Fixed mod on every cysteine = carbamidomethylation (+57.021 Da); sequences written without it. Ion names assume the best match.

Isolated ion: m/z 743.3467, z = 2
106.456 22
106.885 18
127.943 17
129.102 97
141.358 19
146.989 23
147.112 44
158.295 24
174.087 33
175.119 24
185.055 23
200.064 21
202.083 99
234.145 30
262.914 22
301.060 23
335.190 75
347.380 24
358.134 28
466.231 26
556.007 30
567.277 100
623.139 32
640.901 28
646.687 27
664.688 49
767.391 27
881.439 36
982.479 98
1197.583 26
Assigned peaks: 129.102 y1-H2O, 147.112 y1, 174.087 a2, 185.055 b2-NH3, 202.083 b2, 234.145 y2, 335.190 y3, 358.134 b4-H2O, 466.231 y4, 567.277 y5, 767.391 y7, 881.439 y8, 982.479 y9, 1197.583 y11
Potential peptides:
1. NSSSQTNSITMTSK (very strong, 99%)
Modifications: none | Mass error: +0.8 ppm | Share of listed intensity explained: 65% | Cleavages seen: 10 of 13 | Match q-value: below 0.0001 | Source protein: GPR139 (MEDL_64459, A0A8S3V6C1) | Location: 388-401 | Organism: Mytilus edulis | Measured neutral mass: 1484.679 Da | Residues the ladder does not order: N1-S2, S4-Q5, S8-I9

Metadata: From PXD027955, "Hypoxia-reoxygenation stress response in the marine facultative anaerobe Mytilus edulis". Sample source (organism): Mytilus edulis. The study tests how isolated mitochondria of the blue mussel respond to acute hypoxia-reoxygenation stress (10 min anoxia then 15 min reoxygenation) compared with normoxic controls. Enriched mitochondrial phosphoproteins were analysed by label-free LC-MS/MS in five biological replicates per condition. Experimental condition: material: digestive gland mitochondria; extract: phosphoprotein enrichment; treatment: normoxic control. Peptides were generated by digestion with trypsin. Instrument = Q Exactive.